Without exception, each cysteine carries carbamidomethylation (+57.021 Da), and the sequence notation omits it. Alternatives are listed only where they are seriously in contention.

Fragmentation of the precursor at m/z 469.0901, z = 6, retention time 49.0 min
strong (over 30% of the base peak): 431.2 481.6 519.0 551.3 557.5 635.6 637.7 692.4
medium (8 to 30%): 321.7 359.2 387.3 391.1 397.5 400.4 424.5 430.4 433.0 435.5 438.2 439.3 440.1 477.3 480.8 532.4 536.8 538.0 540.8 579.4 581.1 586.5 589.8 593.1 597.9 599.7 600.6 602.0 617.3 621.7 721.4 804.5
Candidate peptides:
- DSNARLRTFHAIPKQLPASSTQKKD - probable, 90%
Modified residues: none
Bond coverage: 2 of 24
Protein: MICOS complex subunit mic10 (mic10, Q9HFF0)
Precursor neutral mass: 2808.497 Da
Order not shown by the fragments: D1-A11, I12-K14, Q15-D25
Explained peaks: 538.0 [y10++ or y15+++], 602.0 [y11++], 635.6 [b11++], 804.5 [b14++]

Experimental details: Organism of origin: Schizosaccharomyces pombe OY26. Sample details: strain: oy26; material: whole cell lysate; extract: in-gel digest with AspN. Enzymatic digestion was performed using Asp-N. The instrument was LTQ Orbitrap Elite, and the fragmentation method was CID. Fragment tolerance: 0.5 m/z.